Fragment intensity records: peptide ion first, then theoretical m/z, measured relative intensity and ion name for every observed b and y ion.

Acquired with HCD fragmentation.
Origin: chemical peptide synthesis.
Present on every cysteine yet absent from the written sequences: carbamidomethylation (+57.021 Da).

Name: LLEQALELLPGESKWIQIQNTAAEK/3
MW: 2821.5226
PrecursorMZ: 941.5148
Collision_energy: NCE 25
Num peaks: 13
227.175 16 b(2)
356.218 10 b(3)
484.277 9 b(4)
555.314 20 b(5)
668.398 11 b(6)
797.440 17 b(7)
900.468 100 y(16)²⁺
910.524 13 b(8)
957.010 44 y(17)²⁺
1013.552 37 y(18)²⁺
1078.073 46 y(19)²⁺
1134.615 31 y(20)²⁺
1170.134 12 y(21)²⁺

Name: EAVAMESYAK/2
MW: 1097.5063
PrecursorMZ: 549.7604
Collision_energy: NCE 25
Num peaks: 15
147.113 7 y(1)
201.087 32 b(2)
218.150 6 y(2)
300.155 11 b(3)
364.668 2 y(6)²⁺
371.193 4 b(4)
381.213 4 y(3)
400.186 5 y(7)²⁺
449.721 11 y(8)²⁺
468.245 18 y(4)
597.288 53 y(5)
728.328 77 y(6)
799.365 100 y(7)
898.434 32 y(8)
969.471 2 y(9)

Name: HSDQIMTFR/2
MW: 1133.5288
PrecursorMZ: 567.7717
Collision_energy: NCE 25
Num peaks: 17
175.119 10 y(1)
225.098 54 b(2)
322.187 4 y(2)
340.125 15 b(3)
407.182 1 b(7)²⁺
423.235 6 y(3)
468.184 7 b(4)
499.242 1 y(8)²⁺
554.276 20 y(4)
581.268 11 b(5)
667.360 12 y(5)
712.308 6 b(6)
795.418 28 y(6)
813.356 2 b(7)
910.445 65 y(7)
960.424 3 b(8)
997.477 100 y(8)